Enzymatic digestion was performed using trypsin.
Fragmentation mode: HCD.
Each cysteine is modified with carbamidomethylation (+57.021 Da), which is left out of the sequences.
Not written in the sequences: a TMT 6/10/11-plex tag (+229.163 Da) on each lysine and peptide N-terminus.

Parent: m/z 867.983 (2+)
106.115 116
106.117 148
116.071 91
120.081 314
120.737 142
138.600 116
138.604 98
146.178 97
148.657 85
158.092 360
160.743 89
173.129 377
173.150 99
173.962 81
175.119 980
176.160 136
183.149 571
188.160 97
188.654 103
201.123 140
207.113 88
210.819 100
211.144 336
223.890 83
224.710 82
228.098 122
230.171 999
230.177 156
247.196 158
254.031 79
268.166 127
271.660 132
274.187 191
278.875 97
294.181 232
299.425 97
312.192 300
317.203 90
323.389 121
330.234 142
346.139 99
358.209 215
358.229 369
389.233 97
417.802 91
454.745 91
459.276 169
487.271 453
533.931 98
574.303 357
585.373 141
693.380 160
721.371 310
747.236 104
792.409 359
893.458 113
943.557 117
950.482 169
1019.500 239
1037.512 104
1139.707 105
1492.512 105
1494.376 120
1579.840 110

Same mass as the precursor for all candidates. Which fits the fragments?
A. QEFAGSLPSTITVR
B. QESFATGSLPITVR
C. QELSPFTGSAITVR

QESFATGSLPITVR, candidate B. The matched b and y ions number 4 for A, 12 for B and 4 for C.

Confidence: confident, 99%
What each peak is:
120.08 → Imm-F
158.09 → y1-NH3
173.13 → int SL-CO
175.12 → y1
183.15 → int LP-CO
201.12 → int SL
211.14 → int LP
230.17 → intact tag
274.19 → y2
294.18 → int PIT-H2O
312.19 → int PIT
330.23 → a1
358.21 → y3-NH3
358.23 → b1
459.28 → a2
487.27 → b2
574.30 → b3
585.37 → y5
693.38 → a4
721.37 → b4
792.41 → b5
893.46 → b6
943.56 → y9
950.48 → b7
1019.50 → b8-H2O
1037.51 → b8